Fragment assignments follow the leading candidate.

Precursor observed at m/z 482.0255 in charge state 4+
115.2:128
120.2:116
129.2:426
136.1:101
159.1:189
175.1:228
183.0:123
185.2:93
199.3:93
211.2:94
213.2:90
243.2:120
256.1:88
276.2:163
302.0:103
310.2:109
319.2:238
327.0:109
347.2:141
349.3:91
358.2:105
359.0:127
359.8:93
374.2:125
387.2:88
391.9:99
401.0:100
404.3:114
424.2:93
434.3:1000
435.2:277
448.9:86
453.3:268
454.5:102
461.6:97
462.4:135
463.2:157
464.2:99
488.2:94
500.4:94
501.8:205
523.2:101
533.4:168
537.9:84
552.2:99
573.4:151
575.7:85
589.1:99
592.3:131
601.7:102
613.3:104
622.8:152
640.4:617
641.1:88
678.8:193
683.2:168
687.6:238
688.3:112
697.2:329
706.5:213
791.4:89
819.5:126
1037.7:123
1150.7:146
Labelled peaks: 175.1 -> y1, 276.2 -> y2, 347.2 -> y3, 434.3 -> y4, 533.4 -> y5, 573.4 -> y10^2+, 622.8 -> y11^2+, 687.6 -> y12^2+, 115.2 -> b2, 243.2 -> b3, 453.3 -> b5, 1150.7 -> b11, 640.4 -> b12^2+, 697.2 -> b13^2+, 435.2 -> y4 isotope, 454.5 -> b5 isotope
ID: GGKPIVEVVRDELVSATR - 99%
Mods: none
Theoretical neutral mass: 1924.0742 Da
Error: -0.7 ppm
Intensity explained: 42%
Bond coverage: 13 of 17
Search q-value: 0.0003

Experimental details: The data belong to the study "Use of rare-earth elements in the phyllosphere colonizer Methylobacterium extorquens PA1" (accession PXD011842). The biological source of the sample is Methylorubrum extorquens PA1. Recorded for this sample: strain: PA1; material: bacterial cells. Proteins were cut into peptides with trypsin. Acquired on Orbitrap Fusion with HCD. MS2 resolution: low (0.5 m/z tolerance).